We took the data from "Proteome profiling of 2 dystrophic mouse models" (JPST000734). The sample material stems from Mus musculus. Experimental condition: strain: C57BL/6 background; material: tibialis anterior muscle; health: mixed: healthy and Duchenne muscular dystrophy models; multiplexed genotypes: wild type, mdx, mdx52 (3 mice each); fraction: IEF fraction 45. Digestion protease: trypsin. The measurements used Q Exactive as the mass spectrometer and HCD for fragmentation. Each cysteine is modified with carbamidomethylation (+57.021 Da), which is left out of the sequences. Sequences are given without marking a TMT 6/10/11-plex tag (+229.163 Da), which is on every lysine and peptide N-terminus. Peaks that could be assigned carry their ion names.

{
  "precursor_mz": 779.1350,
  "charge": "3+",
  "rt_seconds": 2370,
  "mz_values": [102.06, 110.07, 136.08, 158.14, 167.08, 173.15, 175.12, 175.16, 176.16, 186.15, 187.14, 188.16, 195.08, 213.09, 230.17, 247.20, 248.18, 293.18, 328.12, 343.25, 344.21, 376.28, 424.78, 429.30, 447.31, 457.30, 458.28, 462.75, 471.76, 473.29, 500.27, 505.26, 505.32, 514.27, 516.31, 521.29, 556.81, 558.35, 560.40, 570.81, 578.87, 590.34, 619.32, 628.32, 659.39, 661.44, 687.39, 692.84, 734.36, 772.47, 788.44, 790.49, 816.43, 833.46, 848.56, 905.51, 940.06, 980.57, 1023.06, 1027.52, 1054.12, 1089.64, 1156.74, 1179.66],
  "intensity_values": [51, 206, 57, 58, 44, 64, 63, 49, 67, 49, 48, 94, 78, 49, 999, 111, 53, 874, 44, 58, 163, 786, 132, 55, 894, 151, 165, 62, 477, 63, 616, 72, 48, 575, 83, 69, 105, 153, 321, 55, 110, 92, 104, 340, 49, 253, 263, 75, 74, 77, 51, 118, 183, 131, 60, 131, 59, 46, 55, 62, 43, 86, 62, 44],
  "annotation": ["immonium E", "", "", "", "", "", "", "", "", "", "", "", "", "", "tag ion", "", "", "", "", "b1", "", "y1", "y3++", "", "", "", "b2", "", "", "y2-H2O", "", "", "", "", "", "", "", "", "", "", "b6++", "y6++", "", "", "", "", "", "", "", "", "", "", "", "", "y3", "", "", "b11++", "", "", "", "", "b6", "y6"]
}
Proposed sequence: LDIKLDSEDKDK, 90%
PTMs: only the fixed ones; Molecular formula: C92[13C]16H183N19[15N]4O32; Monoisotopic mass: 2334.3818 Da; Error: +0.6 ppm; Explained intensity: 25%; Bonds covered: 5 of 11; Protein match: Elongation factor 2 (Eef2, P58252); Location: 319-330; Taxon: Mus musculus; Measured neutral mass: 2334.383 Da